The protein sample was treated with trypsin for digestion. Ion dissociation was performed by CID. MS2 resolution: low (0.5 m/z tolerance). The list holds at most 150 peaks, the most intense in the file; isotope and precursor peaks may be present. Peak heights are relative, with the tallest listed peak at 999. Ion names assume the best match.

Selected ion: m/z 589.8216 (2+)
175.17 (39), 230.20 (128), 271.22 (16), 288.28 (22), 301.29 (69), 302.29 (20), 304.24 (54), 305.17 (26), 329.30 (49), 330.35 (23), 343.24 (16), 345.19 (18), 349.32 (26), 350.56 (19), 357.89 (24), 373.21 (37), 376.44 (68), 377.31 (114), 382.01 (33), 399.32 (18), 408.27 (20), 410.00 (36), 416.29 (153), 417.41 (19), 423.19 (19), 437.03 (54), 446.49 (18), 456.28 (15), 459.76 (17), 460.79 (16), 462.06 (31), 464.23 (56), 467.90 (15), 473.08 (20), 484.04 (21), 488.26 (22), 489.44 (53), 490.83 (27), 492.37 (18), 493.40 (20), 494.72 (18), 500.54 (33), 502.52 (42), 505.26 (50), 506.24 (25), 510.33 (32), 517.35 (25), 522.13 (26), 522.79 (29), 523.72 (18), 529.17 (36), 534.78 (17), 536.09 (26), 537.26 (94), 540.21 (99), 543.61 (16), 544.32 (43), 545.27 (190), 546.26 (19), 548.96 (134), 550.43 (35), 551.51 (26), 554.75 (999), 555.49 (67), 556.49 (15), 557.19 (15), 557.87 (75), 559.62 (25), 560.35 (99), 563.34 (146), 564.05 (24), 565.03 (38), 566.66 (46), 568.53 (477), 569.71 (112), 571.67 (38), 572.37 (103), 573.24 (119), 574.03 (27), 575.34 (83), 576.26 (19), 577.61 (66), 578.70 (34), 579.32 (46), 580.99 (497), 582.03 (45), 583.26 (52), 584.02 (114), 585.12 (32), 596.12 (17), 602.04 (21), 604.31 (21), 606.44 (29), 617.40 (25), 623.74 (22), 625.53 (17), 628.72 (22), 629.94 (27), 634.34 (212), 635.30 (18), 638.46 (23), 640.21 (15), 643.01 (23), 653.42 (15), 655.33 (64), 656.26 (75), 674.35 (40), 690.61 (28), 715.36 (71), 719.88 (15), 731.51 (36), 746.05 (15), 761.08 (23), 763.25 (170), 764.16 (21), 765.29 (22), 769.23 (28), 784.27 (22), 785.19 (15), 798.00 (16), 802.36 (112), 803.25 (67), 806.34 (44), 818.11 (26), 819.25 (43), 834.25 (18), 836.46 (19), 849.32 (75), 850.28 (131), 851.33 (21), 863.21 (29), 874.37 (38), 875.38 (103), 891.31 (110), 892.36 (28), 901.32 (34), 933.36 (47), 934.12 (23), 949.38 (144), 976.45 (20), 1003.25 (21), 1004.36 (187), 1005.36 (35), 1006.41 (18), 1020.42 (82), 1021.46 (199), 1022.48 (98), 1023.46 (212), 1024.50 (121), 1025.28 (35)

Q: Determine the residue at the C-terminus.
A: Arginine, R.

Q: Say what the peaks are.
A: 175.17 (y1+), 288.28 (y2+), 416.29 (y3+), 545.27 (y4+), 674.35 (y5+), 802.36 (y6+), 377.31 (b1+), 505.26 (b2+), 634.34 (b3+), 763.25 (b4+), 891.31 (b5+), 1004.36 (b6+), 656.26 (y5-H2O+), 488.26 (b2-NH3+), 874.37 (b5-NH3+), 580.99 (prec-H2O++), 417.41 (y3+ 13C), 546.26 (y4+ 13C), 635.30 (b3+ 13C), 764.16 (b4+ 13C), 803.25 (y6+ 13C), 892.36 (b5+ 13C), 1005.36 (b6+ 13C)

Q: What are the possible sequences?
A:
1) (+229.16)-FQEEQLR | 0.85
2) (+229.16)-FQEEQIR | 0.10
Leucine and isoleucine cannot be told apart here.